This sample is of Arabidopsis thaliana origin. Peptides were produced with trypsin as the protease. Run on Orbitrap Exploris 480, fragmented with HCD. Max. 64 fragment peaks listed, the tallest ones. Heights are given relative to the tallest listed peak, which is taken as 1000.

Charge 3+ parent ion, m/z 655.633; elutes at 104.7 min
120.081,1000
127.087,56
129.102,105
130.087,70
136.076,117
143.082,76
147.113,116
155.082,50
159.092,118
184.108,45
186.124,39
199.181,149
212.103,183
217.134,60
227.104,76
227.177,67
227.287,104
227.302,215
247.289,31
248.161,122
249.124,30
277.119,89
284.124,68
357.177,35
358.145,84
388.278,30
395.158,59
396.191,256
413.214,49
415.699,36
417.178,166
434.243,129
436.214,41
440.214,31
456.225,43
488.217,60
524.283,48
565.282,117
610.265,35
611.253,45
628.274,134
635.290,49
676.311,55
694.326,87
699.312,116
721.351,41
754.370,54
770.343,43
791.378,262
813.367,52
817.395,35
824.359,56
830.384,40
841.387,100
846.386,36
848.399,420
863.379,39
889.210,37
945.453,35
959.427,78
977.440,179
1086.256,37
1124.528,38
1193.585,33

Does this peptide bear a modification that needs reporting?
Yes, the peptide has deamidation on Q11.

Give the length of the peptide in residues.
Peptide length = 18 residues.

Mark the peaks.
y1 +K: 147.113
y2 +T: 248.161
y3 +W: 434.243
y4 +M: 565.282
y5 +E: 694.326
y6 +P: 791.378
y6^2: 396.191
y7 +G: 848.399
y8 +Q[Deamidated]: 977.440
y15^2: 863.379
b2 +AA: 143.082
b8: 770.343
b9 +A: 841.387
y1-H2O: 129.102
y1-NH3: 130.087
y5-H2O: 676.311
y7-H2O: 830.384
y7-H2O^2: 415.699
y8-H2O: 959.427
b9-NH3: 824.359
GP-CO internal: 127.087
GP internal: 155.082
PN-CO internal: 184.108
PN internal: 212.103
PE internal: 227.104
FQ[Deamidated]-CO internal: 249.124
FQ[Deamidated] internal: 277.119
Q[Deamidated]GP internal: 284.124
PEM internal: 358.145
PFGD internal: 417.178
PNPF internal: 456.225
PFGDA internal: 488.217
PNPFGD internal: 628.274
immonium F: 120.081
immonium W: 159.092

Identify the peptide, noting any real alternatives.
1) AAPNPFGDAFQ[Deamidated]GPEMWTK [very strong]

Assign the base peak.
mz=120.081; ion=immonium F; description=the immonium ion of phenylalanine

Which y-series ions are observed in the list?
y1, y2, y3, y4, y5, y6, y7, y8 and y15.